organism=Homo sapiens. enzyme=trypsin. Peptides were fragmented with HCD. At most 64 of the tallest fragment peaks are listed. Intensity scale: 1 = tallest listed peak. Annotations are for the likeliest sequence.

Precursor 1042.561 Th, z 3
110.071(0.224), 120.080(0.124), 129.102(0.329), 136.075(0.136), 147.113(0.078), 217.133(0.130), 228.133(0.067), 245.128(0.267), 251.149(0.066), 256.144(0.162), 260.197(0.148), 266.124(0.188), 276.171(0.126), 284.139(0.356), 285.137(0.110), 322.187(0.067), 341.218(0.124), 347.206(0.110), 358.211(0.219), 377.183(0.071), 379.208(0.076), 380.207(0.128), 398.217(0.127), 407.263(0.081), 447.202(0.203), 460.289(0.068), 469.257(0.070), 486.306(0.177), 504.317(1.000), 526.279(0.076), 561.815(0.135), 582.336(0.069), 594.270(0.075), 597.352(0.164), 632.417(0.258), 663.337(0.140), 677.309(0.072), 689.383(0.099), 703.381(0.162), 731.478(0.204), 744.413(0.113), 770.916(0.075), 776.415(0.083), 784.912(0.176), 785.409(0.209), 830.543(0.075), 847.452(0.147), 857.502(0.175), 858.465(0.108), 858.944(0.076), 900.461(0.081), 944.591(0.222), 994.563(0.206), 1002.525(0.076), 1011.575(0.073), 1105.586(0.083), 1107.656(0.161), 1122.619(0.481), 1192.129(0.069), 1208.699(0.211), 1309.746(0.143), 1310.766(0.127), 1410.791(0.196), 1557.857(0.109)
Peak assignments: 147.113: y1 +K, 260.197: y2 +L, 407.263: y3 +F, 504.317: y4 +P, 632.417: y5 +K, 731.478: y6 +V, 830.543: y7 +V, 944.591: y8 +N, 1107.656: y9 +Y, 1208.699: y10 +T, 1309.746: y11 +T, 1410.791: y12 +T, 1557.857: y13 +F, 1002.525: y16(2+) +PWY, 276.171: b2 +FK, 347.206: b3 +A, 460.289: b4 +I, 597.352: b5 +H, 744.413: b6 +F, 857.502: b7 +I, 994.563: b8 +H, 1122.619: b9 +Q, 561.815: b9(2+), 703.381: b11(2+) +PW, 784.912: b12(2+) +Y, 129.102: y1-H2O, 486.306: y4-H2O, 770.916: y13-NH3(2+), 1105.586: b9-NH3, 900.461: b14-NH3(2+), 217.133: internal-PF-CO, 245.128: internal-PF, 251.149: internal-IH, 256.144: internal-PW-CO, 266.124: internal-HQ, 284.139: internal-PW, 285.137: internal-HF, 322.187: internal-AIH, 358.211: internal-PFL, 377.183: internal-YNV, 379.208: internal-IHQ, 398.217: internal-IHF, 447.202: internal-PWY, 469.257: internal-AIHF, 526.279: internal-FIHQ, 594.270: internal-PWYF, 110.071: imm(H), 120.080: imm(F), 136.075: imm(Y), 785.409: b12(2+) 13C
Likeliest peptide: FKAIHFIHQPWYFTTTYNVVKPFLK
Estimated confidence: 99%
Modifications: none; Molecular formula: C157H221N35O33; Cleavages seen: 22 of 24; Species: Homo sapiens; Measured neutral mass: 3124.661 Da